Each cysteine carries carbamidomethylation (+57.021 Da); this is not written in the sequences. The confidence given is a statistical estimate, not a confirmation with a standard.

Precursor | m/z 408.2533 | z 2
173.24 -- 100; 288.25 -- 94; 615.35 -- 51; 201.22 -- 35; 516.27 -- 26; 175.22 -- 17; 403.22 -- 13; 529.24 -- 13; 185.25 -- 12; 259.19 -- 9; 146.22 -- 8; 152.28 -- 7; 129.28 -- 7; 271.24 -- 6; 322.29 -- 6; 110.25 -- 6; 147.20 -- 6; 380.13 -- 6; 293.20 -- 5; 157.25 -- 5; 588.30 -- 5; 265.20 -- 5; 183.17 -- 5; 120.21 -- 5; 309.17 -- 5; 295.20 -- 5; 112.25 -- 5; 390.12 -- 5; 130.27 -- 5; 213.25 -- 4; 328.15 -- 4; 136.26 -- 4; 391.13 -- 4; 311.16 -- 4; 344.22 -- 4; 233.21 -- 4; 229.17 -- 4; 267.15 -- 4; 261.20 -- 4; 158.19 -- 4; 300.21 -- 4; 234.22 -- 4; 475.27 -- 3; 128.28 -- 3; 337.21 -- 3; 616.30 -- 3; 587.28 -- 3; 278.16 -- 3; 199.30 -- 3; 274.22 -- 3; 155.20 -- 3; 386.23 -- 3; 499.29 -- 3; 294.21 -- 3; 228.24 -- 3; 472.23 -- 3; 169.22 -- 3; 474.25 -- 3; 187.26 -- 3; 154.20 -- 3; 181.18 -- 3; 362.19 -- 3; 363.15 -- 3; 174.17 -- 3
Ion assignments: 175.22 -> y1 +R, 288.25 -> y2 +L, 403.22 -> y3 +D, 516.27 -> y4 +I, 615.35 -> y5 +V, 201.22 -> b2 +SI, 300.21 -> b3 +V, 183.17 -> b2-H2O, 173.24 -> a2, 616.30 -> y5 M+1
Best hit: SIVIDLR, probability 0.65; else SLVLDIR, probability 0.35

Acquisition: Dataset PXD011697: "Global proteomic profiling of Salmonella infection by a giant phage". The sample was taken from Salmonella phage SPN3US. Sample conditions: material: cells; medium: M9CA medium with glucose. Proteolysis was carried out with trypsin. These spectra were measured on Orbitrap Fusion Lumos. Fragment masses are of low resolution, good to about 0.5 m/z.